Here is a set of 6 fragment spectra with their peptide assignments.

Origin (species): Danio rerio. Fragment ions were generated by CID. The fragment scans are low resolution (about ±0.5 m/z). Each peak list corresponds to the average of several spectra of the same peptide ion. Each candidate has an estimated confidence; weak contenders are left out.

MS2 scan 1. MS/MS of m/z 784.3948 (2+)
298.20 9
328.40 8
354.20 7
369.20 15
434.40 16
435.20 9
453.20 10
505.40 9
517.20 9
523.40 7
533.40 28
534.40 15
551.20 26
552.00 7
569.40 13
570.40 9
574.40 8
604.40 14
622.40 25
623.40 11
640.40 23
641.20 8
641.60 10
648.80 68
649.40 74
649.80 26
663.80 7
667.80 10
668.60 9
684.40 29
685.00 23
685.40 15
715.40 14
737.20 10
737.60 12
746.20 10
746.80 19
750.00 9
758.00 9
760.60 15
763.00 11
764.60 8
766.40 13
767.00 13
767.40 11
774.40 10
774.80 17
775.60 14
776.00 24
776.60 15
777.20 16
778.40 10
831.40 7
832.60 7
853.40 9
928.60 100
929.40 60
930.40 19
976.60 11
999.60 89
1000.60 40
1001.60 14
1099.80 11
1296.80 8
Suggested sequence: EAAPTVAPSGLGGGGGNR
Estimated confidence: strong, 90%
Share of listed intensity explained: 45%; Order not fixed by the main ion series: E1-A2, T5-V6, S9-L11, G13-R18
Fragment annotation:
328.40 y3-H2O
369.20 b4
517.20 y6
569.40 b6
574.40 y7
622.40 b7-H2O
623.40 b7-H2O 13C
640.40 b7
648.80 y15^2
684.40 y16^2
737.60 b8
831.40 y10
928.60 y11
929.40 y11 13C
976.60 b11-H2O
999.60 y12
1000.60 y12 13C
1296.80 y15

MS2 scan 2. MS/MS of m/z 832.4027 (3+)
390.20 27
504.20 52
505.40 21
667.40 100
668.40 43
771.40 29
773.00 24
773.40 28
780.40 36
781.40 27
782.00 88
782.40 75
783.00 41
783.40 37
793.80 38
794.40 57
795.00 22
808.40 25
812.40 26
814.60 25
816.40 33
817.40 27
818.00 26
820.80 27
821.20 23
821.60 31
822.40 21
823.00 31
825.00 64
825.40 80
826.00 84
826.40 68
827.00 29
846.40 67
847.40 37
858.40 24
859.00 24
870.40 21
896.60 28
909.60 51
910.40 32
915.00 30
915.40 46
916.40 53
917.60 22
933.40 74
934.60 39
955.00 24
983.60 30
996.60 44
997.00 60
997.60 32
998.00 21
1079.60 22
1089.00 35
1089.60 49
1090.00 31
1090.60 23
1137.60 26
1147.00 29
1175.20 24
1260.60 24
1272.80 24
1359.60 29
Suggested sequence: IDQDNFLSPEISGGIELYNADGK
Estimated confidence: very strong, 99%
Share of listed intensity explained: 47%; Order not fixed by the main ion series: I1-L7, P9-S12, G14-I15
Fragment annotation:
390.20 y4
504.20 y5
505.40 y5 13C
667.40 y6
668.40 y6 13C
773.00 y15-H2O^2
780.40 y7
782.00 y15^2
793.80 b15^2
825.40 y16^2
846.40 b7
847.40 b7 13C
858.40 b16^2
909.60 y8
910.40 y8 13C
915.00 b17^2
916.40 b8-NH3
917.60 b8-NH3 13C
933.40 b8
934.60 b8 13C
996.60 b18^2
1079.60 y10
1089.00 b20^2
1137.60 b21-H2O^2
1147.00 b21^2
1175.20 b22^2
1359.60 b12

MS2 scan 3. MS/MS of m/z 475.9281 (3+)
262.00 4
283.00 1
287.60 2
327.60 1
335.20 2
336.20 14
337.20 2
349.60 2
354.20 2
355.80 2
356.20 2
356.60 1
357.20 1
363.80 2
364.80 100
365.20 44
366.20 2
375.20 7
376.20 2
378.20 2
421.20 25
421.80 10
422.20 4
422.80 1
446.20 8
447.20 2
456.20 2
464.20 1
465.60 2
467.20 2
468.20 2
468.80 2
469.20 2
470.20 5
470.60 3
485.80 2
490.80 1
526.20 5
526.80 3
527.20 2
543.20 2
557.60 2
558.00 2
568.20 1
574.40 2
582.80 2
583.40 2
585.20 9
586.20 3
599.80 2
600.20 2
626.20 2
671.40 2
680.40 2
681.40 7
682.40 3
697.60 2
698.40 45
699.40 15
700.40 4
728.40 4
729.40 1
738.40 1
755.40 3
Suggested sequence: LNIDEIGPQALSR
Estimated confidence: very strong, 99%
Share of listed intensity explained: 64%; Order not fixed by the main ion series: L1-N2, I3-D4, S12-R13
Fragment annotation:
336.20 y6^2
364.80 y7^2
375.20 y3
376.20 y3 13C
378.20 b7^2
421.20 y8^2
446.20 y4
447.20 y4 13C
456.20 b4
526.20 b10^2
574.40 y5
582.80 b11^2
585.20 b5
586.20 b5 13C
599.80 y11^2
671.40 y6
698.40 b6
699.40 b6 13C
728.40 y7
729.40 y7 13C
755.40 b7

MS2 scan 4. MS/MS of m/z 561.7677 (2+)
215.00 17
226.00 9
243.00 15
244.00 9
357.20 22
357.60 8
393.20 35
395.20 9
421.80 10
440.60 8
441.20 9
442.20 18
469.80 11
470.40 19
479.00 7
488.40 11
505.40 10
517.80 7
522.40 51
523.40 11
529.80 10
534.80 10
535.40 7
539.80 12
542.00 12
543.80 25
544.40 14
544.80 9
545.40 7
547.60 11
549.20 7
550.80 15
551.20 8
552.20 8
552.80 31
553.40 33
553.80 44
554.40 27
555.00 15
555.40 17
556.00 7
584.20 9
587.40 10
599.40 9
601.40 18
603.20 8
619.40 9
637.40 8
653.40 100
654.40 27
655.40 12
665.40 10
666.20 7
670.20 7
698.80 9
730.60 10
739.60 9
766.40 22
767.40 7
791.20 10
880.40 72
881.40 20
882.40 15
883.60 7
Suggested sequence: LENLMESMR
Estimated confidence: very strong, 99%
Share of listed intensity explained: 43%; Protein: Staphylococcal nuclease domain-containing protein 1 (snd1, Q7ZT42); Order not fixed by the main ion series: L1-E2, S7-R9
Fragment annotation:
243.00 b2
357.20 b3
393.20 y3
470.40 b4
522.40 y4
523.40 y4 13C
552.80 p-H2O^2
601.40 b5
653.40 y5
654.40 y5 13C
766.40 y6
767.40 y6 13C
880.40 y7
881.40 y7 13C

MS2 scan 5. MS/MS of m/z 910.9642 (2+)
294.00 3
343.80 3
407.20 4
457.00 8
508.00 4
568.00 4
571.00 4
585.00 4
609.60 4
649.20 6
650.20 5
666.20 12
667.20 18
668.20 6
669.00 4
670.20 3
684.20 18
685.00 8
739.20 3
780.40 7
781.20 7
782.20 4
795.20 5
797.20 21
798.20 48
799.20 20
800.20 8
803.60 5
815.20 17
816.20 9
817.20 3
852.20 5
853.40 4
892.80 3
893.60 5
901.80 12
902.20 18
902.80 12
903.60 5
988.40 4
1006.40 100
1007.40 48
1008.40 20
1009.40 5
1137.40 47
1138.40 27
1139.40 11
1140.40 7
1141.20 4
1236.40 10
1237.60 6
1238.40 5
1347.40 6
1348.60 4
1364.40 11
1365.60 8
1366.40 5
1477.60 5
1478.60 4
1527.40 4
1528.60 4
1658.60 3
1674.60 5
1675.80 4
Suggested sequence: NTQIQVMPGGGETTLFK
Estimated confidence: very strong, 99%
Share of listed intensity explained: 74%; Order not fixed by the main ion series: N1-Q3, P8-G9, G11-T13
Fragment annotation:
294.00 y2
407.20 y3
457.00 b4
508.00 y4
568.00 b5-NH3
585.00 b5
666.20 b6-H2O
667.20 b6-NH3
668.20 b6-NH3 13C
684.20 b6
739.20 y14^2
795.20 y7
797.20 b7-H2O
798.20 b7-NH3
799.20 b7-NH3 13C
815.20 b7
816.20 b7 13C
852.20 y8
901.80 p-H2O^2
902.80 p-NH3^2
988.40 y10-H2O
1006.40 y10
1007.40 y10 13C
1137.40 y11
1138.40 y11 13C
1236.40 y12
1237.60 y12 13C
1347.40 y13-NH3
1348.60 y13-NH3 13C
1364.40 y13
1365.60 y13 13C
1477.60 y14
1478.60 y14 13C
1674.60 b16

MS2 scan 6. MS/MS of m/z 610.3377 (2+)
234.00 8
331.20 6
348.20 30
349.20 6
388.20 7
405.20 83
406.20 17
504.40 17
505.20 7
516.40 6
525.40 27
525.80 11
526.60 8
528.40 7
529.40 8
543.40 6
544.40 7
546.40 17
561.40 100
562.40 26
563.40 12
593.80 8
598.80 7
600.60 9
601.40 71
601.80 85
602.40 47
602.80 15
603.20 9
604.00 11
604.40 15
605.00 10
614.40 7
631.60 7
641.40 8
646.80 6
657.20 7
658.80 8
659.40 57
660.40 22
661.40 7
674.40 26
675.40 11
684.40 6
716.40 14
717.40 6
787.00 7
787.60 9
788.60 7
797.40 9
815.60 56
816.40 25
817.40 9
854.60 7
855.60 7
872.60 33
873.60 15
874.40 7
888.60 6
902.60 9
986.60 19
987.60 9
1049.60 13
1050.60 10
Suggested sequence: AVFDLLGVGNSK
Estimated confidence: very strong, 99%
Share of listed intensity explained: 69%; Order not fixed by the main ion series: A1-V2, S11-K12
Fragment annotation:
331.20 y3-NH3
348.20 y3
388.20 y4-NH3
405.20 y4
406.20 y4 13C
504.40 y5
505.20 y5 13C
525.40 y10^2
528.40 b5-H2O
543.40 y6-H2O
544.40 y6-NH3
546.40 b5
561.40 y6
562.40 y6 13C
601.80 p-H2O^2
641.40 b6-H2O
659.40 b6
660.40 b6 13C
674.40 y7
675.40 y7 13C
716.40 b7
717.40 b7 13C
787.60 y8
815.60 b8
816.40 b8 13C
854.60 b9-H2O
872.60 b9
873.60 b9 13C
902.60 y9
986.60 b10
987.60 b10 13C
1049.60 y10
1050.60 y10 13C